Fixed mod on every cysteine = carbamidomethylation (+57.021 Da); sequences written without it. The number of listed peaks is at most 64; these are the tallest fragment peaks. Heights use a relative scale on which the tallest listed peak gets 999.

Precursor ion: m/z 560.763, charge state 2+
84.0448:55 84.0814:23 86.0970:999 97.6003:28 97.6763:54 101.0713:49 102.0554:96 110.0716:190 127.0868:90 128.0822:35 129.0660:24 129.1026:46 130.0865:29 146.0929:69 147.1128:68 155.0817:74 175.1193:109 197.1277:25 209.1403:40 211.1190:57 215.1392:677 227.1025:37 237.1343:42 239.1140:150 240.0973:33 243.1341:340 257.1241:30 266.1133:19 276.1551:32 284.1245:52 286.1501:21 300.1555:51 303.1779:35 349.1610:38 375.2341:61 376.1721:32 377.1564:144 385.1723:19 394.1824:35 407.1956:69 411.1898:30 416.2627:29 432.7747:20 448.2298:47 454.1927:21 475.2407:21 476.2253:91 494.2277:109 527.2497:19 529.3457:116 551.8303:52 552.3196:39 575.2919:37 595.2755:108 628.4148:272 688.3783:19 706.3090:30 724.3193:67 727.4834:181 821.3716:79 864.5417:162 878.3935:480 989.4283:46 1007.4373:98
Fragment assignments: y1 (147.1128) | y2 (276.1551) | y3 (407.1956) | y4 (494.2277) | y5 (595.2755) | y6 (724.3193) | y7 (821.3716) | y7^2 (411.1898) | y8 (878.3935) | y9 (1007.4373) | b2 (243.1341) | b3 (300.1555) | y1-H2O (129.1026) | y1-NH3 (130.0865) | y6-H2O (706.3090) | y9-H2O (989.4283) | a2 (215.1392) | internal GP-CO (127.0868) | internal GP (155.0817) | internal PE (227.1025) | internal EGP-H2O (266.1133) | internal EGP (284.1245) | internal GPET (385.1723) | imm. E-H2O (84.0448) | imm. K-NH3 (84.0814) | imm. L/I (86.0970) | imm. E (102.0554)
Candidate sequences: {"LEGPETSMEK": 0.99}
Mods: none | Theoretical neutral mass: 1119.5118 Da | Cleavages seen: 9 of 9 | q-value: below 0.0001 | From protein: Uncharacterized protein (LtaPh_1513400, A0A640KIL4) | Organism: Leishmania tarentolae | Neutral mass: 1119.511 Da

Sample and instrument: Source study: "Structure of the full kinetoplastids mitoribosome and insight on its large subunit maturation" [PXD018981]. Species in the dataset: Leishmania tarentolae and Trypanosoma cruzi cruzi. Proteins were cut into peptides with trypsin. Fragmentation was carried out by HCD, with Q Exactive as the instrument.